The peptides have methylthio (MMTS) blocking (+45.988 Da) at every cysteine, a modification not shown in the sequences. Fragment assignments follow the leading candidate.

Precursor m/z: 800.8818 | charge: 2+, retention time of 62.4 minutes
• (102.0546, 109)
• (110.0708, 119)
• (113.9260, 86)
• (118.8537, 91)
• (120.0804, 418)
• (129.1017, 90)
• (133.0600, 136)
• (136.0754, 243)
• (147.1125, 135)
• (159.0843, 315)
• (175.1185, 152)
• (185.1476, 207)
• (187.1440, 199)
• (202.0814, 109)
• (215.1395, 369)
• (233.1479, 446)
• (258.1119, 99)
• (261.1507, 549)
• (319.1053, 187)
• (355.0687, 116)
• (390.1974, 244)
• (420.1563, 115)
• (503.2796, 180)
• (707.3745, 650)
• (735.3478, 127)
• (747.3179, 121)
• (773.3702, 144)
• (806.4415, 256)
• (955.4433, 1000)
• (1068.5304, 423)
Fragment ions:
y1 147.11
y3 261.15
y4 390.20
y5 503.28
y7 707.37
y8 806.44
y9 955.44
y10 1068.53
b2 215.14
y1-H2O 129.10
a2 187.14
internal GNM[Oxidation] 319.11
internal TGNM[Oxidation] 420.16
imm(E) 102.05
imm(F) 120.08
Possible identities:
* ITGNM[Oxidation]ICVGFLEGGK - 0.99
PTMs: oxidation on M5
Formula: C68H113N17O21S3
Precursor error: +2.0 ppm
Share of listed intensity explained: 66%
Cleavages seen: 9 of 14
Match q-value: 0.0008
Protein's organism: Sus scrofa
Specificity: one end was not made by the enzyme
Residues the ladder does not order: I1-T2, G3-M5, G9-F10

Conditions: The analysed material came from Homo sapiens. Proteolysis: trypsin. Data acquired on Orbitrap Exploris 480.